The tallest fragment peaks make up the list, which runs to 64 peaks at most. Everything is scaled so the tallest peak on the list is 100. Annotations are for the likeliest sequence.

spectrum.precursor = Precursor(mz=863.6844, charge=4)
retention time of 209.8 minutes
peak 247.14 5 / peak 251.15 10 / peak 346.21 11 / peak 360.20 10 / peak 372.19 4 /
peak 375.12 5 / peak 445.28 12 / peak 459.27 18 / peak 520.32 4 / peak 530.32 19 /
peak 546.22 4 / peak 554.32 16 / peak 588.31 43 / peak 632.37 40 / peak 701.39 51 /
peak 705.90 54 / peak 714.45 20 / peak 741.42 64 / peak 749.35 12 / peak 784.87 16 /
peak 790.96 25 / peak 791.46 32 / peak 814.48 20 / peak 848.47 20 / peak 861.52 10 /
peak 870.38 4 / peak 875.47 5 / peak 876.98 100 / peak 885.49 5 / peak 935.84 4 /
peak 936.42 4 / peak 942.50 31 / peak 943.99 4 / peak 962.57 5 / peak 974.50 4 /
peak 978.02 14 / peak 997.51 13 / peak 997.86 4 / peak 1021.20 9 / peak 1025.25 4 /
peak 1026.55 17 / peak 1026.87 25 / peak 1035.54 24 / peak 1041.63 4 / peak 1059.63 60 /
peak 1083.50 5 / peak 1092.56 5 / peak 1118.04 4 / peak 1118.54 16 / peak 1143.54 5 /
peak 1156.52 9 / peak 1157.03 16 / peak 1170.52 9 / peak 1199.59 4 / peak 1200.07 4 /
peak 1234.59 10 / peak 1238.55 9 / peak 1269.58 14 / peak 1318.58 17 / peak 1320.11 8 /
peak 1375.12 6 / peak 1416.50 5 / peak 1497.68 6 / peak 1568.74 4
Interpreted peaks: b4 at 375.12, y10(2+) at 554.32, y12(2+) at 632.37, y13(2+) at 705.90, y14(2+) at 741.42, b14(2+) at 749.35, b15(2+) at 784.87, y15(2+) at 790.96, y15(2+) iso1 at 791.46, y16(2+) at 848.47, b17-NH3(2+) at 870.38, y25(3+) at 875.47, y17(2+) at 876.98, b18(2+) at 936.42, y18(2+) at 942.50, y19(2+) at 978.02, y29(3+) at 1026.55, y20(2+) at 1035.54, b11 at 1170.52, b12 at 1269.58, b14 at 1497.68, b15 at 1568.74
Sequence: GSDDPDQIREGVLDAMGDVAFGVPSVIVSRGHR
Posterior probability: 90%
Mods: none | Bonds covered: 14 of 32 | Species: Mus musculus | Observed mass: 3450.708 Da | Residues whose order the peaks leave open: G1-D4, P5-I8, R9-G11, G22-V23, P24-R33

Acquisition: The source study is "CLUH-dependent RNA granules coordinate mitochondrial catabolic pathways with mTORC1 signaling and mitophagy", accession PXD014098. Sampled organism(s): Mus musculus. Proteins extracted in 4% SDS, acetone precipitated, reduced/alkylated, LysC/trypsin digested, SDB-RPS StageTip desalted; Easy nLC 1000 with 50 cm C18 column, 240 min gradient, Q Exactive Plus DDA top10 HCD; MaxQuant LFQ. Sample conditions: material: primary hepatocytes; genotype: liver-specific Cluh knockout. Digestion: trypsin. Fragmentation used: HCD.